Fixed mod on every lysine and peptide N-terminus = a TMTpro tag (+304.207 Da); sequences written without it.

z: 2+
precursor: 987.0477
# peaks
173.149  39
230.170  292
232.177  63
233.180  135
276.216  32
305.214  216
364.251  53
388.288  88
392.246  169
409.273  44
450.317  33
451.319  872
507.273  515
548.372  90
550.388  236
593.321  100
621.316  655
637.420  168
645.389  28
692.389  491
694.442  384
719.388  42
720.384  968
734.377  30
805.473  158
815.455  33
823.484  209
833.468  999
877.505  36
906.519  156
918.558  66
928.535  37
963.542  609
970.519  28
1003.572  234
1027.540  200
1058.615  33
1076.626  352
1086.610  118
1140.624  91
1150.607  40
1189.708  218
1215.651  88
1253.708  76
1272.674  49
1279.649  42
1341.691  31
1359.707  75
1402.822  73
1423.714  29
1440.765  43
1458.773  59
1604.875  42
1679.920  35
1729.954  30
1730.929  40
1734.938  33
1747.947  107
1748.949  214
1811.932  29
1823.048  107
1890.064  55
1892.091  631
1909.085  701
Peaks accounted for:
* 451.319 = y1 +K
* 550.388 = y2 +V
* 637.420 = y3 +S
* 694.442 = y4 +G
* 823.484 = y5 +E
* 970.519 = y6 +M[Oxidation]
* 1027.540 = y7 +G
* 1140.624 = y8 +L
* 1253.708 = y9 +L
* 392.246 = b1 +S
* 507.273 = b2 +D
* 621.316 = b3 +N
* 720.384 = b4 +V
* 833.468 = b5 +L
* 1003.572 = b7 +LG
* 1150.607 = b8 +M[Oxidation]
* 1279.649 = b9 +E
* 1423.714 = b11 +GS
* 805.473 = y5-H2O
* 906.519 = y6-CH4SO
* 963.542 = y7-CH4SO
* 1076.626 = y8-CH4SO
* 1189.708 = y9-CH4SO
* 1402.822 = y11-CH4SO
* 815.455 = b5-H2O
* 928.535 = b6-H2O
* 1086.610 = b8-CH4SO
* 1215.651 = b9-CH4SO
* 1272.674 = b10-CH4SO
* 1359.707 = b11-CH4SO
* 1458.773 = b12-CH4SO
* 364.251 = a1
* 593.321 = a3
* 692.389 = a4
* 305.214 = whole tag
ID: SDNVLLGM[Oxidation]EGSVK (99%)
Formula: C72[13C]14H147N17[15N]4O28S
Monoisotopic mass: 1972.0796 Da
Error: +0.6 ppm
Share of listed intensity explained: 74%
Bond coverage: 12 of 12
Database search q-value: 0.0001
Source protein: Serine/threonine-protein kinase PAK 2 (Pak2, Q8CIN4)
Position in protein: 371-383
Species: Mus musculus
Order not fixed by the main ion series: none

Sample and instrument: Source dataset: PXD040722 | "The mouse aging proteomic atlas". Species of origin: Mus musculus. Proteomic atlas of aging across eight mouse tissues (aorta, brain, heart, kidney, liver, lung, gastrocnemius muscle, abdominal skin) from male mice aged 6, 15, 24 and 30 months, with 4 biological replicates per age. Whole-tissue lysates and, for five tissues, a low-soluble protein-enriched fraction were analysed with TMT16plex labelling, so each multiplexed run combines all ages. Sample conditions: strain: C57BL/6J; genotype: wild type; mixed in run: ages 6, 15, 24 and 30 months. The peptides come from proteins digested with trypsin. Tandem mass spectra were obtained on Orbitrap Fusion Lumos.